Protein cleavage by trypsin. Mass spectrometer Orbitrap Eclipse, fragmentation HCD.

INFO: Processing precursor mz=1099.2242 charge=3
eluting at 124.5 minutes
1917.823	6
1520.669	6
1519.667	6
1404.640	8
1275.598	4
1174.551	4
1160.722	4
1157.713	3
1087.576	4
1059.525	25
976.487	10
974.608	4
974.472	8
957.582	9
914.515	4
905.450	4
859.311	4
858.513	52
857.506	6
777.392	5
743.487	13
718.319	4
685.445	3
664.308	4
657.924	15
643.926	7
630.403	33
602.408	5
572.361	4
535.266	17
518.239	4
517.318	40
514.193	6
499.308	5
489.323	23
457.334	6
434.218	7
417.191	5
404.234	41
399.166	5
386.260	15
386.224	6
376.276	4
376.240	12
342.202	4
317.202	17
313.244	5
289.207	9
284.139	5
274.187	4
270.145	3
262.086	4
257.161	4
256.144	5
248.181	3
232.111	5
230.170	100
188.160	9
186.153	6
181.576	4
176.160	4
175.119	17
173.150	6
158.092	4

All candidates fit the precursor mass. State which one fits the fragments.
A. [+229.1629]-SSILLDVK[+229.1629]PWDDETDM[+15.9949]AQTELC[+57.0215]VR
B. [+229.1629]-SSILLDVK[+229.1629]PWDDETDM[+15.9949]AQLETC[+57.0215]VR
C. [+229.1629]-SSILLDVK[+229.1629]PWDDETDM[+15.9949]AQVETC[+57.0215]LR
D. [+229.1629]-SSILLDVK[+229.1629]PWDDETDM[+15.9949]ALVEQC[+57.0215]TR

Which one? B, [+229.1629]-SSILLDVK[+229.1629]PWDDETDM[+15.9949]AQLETC[+57.0215]VR. How many b and y ions match? 15 for A, 17 for B, 13 for C and 12 for D.

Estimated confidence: 99%
Fragment annotation:
- 230.170: tag ion
- 858.513: b6
- 404.234: b2
- 517.318: b3
- 630.403: b4
- 1059.525: y9-CH4SO
- 489.323: a3
- 535.266: y4
- 317.202: b1
- 175.119: y1
- 657.924: b8++
- 743.487: b5
- 376.240: a2
- 976.487: y8
- 289.207: a1
- 957.582: b7
- 1404.640: y12-CH4SO
- 434.218: y3
- 1520.669: y13-CH4SO M+1
- 1519.667: y13-CH4SO
- 1917.823: y16-CH4SO
- 386.224: b2-H2O
- 514.193: int. PWDD
- 457.334: int. VK[+229.1629]
- 256.144: int. PW-CO
- 499.308: b3-H2O
- 399.166: int. PWD
- 417.191: y3-NH3
- 602.408: a4
- 777.392: y6
- 284.139: int. PW
- 274.187: y2
- 257.161: y2-NH3
- 1275.598: y11-CH4SO
- 914.515: b12++
- 664.308: y5
- 905.450: y7
- 518.239: y4-NH3
- 342.202: int. LLD
- 262.086: int. TC[+57.0215]
- 1174.551: y10-CH4SO
- 572.361: int. DVK[+229.1629]
- 158.092: y1-NH3
- 685.445: int. LDVK[+229.1629]